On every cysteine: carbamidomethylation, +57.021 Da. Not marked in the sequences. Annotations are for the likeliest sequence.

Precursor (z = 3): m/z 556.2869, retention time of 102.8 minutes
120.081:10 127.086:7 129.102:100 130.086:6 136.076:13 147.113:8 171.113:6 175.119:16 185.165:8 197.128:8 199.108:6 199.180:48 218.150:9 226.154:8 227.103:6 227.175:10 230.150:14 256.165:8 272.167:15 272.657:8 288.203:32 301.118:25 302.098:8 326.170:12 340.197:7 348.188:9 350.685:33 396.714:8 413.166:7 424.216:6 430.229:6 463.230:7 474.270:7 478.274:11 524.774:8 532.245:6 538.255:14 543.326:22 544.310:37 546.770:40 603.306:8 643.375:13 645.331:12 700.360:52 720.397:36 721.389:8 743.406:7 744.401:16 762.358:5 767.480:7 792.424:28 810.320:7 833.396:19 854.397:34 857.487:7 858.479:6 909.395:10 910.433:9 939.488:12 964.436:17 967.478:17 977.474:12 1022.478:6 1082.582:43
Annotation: y(1)+ 175.119; y(2)+ 288.203; y(6)++ 350.685; y(4)+ 474.270; y(5)+ 603.306; y(6)+ 700.360; b(8)+ 854.397; a(9)+ 939.488; b(9)+ 967.478
Candidates, best first:
1) LERGDEPGLPEADIR: 0.90
Precursor mass error: +4.0 ppm | Share of listed intensity explained: 21% | Bonds covered: 6 of 14 | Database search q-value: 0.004 | Order not shown by the fragments: L1-G8, A12-D13

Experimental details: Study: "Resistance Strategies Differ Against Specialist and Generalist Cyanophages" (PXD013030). Experimental condition: organism: Synechococcus; treatment: cyanophage infection. The peptides come from proteins digested with trypsin. Fragmentation by HCD; spectra measured on Q Exactive.